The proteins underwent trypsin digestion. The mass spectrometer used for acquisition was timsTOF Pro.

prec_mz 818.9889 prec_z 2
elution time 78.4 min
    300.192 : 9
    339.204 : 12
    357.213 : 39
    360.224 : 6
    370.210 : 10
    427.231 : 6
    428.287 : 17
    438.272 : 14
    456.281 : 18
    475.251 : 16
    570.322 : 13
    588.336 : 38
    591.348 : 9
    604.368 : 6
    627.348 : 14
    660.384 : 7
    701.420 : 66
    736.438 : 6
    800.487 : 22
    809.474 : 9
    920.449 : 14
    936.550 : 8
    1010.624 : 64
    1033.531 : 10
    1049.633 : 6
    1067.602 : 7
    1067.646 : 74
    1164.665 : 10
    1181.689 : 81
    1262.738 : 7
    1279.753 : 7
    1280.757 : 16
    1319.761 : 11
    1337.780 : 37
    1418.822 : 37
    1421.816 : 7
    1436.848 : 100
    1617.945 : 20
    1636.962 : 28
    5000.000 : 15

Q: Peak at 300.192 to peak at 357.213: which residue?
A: For a gap of 57.021, the match is glycine (G), with residue mass 57.021.

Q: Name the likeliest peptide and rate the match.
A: {"TVVGVNGPLVILDNVK": "99%"}

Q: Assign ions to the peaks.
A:
  300.192 b3
  339.204 b4-H2O
  357.213 b4
  360.224 y3
  370.210 internal VGVN
  428.287 a5
  438.272 b5-H2O
  456.281 b5
  475.251 y4
  570.322 b6
  588.336 y5
  591.348 y11 2+
  627.348 b7
  660.384 y13-H2O 2+
  701.420 y6
  800.487 y7
  936.550 b10
  1010.624 y9
  1049.633 b11
  1067.646 y10
  1164.665 y11-NH3
  1181.689 y11
  1262.738 y12-H2O
  1280.757 y12
  1319.761 y13-H2O
  1337.780 y13
  1436.848 y14
  1636.962 p